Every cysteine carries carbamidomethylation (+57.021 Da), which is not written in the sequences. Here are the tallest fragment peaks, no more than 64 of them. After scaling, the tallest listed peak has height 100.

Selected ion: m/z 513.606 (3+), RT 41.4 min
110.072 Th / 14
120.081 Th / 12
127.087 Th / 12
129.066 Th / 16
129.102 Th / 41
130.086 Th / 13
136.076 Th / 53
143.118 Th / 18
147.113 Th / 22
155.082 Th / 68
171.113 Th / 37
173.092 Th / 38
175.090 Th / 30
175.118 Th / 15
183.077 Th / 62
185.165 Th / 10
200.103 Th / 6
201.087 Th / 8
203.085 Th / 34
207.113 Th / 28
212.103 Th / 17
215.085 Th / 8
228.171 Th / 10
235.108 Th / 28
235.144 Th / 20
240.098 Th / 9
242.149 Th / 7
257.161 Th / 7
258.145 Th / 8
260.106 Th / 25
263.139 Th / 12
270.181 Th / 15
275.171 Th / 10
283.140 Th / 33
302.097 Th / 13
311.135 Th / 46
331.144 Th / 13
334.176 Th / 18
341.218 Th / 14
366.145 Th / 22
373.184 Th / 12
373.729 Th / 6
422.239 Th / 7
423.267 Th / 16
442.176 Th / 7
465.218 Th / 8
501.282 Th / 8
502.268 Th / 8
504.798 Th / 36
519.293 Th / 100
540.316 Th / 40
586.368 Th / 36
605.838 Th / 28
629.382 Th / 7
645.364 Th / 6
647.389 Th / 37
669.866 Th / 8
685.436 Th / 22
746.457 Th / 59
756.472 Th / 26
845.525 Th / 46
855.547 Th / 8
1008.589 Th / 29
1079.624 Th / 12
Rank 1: EAGAMAYVVKPFQK
Estimated probability: 99%
Modifications: none; Formula: C71H111N17O19S; Backbone bonds with an ion: 11 of 13; Source protein: Transcriptional regulatory protein PdtaR (FRAAL4619, Q0RGX5); Taxon: Frankia alni; Residues whose order the peaks leave open: E1-A2, G3-A4
Identified fragments: y1 147.113 | y2 275.171 | y3 422.239 | y4 519.293 | y5 647.389 | y6 746.457 | y6(2+) 373.729 | y7 845.525 | y7(2+) 423.267 | y8 1008.589 | y8(2+) 504.798 | y9 1079.624 | y9(2+) 540.316 | y10(2+) 605.838 | y12(2+) 669.866 | b2 201.087 | y1-18 129.102 | y1-17 130.086 | y2-18 257.161 | y2-17 258.145 | y4-18 501.282 | y4-17 502.268 | b2-18 183.077 | b3-18 240.098 | b4-18 311.135 | b5-18 442.176 | a2 173.092 | internal AG 129.066 | internal AM-28 175.090 | internal AGA 200.103 | internal AM 203.085 | internal AY-28 207.113 | internal VK 228.171 | internal AY 235.108 | internal YV-28 235.144 | internal GAM 260.106 | internal YV 263.139 | internal AGAM 331.144 | internal AYV 334.176 | internal MAYV 465.218 | Imm-F 120.081 | Imm-Y 136.076

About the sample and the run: Biological source: Frankia alni ACN14a. Conditions of this sample: strain: ACN14a. Digest: trypsin. Spectrometer: Q Exactive.